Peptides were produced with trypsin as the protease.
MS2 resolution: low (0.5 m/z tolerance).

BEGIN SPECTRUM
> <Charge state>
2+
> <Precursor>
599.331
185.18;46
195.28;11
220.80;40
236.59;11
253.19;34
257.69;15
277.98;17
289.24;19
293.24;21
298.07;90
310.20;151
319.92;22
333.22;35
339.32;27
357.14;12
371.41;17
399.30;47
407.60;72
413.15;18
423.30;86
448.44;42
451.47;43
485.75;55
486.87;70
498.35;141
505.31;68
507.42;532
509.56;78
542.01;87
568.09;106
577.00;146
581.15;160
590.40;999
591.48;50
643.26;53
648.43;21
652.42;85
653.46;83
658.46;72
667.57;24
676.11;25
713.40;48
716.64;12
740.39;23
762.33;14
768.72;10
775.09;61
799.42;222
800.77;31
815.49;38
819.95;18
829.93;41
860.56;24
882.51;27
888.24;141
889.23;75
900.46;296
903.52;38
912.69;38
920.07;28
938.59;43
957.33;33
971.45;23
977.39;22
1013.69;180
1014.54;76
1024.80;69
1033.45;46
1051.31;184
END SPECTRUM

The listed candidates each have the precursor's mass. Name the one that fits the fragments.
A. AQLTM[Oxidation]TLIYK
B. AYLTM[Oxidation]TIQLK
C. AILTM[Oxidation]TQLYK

C.

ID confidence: very high, 99%
Fragment matches: {"b2": 185.18, "y2-NH3": 293.24, "b3": 298.07, "y2": 310.20, "b4": 399.30, "y3": 423.30, "y8-H2O++": 498.35, "y8++": 507.42, "precursor-H2O++": 590.40, "y5": 652.42, "y6": 799.42, "y7-H2O": 882.51, "y7": 900.46, "y8": 1013.69, "y8 13C": 1014.54}